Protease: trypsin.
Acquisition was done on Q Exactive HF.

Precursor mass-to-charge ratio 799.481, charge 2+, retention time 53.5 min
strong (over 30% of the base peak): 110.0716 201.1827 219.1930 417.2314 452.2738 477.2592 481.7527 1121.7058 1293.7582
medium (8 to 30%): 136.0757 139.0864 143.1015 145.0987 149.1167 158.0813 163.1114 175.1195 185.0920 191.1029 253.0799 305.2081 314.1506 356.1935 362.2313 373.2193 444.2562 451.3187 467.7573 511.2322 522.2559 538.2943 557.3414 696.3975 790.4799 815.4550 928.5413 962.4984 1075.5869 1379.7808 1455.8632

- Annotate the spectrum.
  175.1195 (y1 +R), 373.2193 (y3 +PT), 444.2562 (y4 +A), 557.3414 (y5 +L), 1121.7058 (y11), 362.2313 (b1 +(+304.21)-G), 477.2592 (b2 +D), 815.4550 (b6), 928.5413 (b7 +L), 356.1935 (y3-NH3), 790.4799 (p-H2O++)

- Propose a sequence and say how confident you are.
  (+304.21)-GDGPIALILAPTR
P(correct): 99%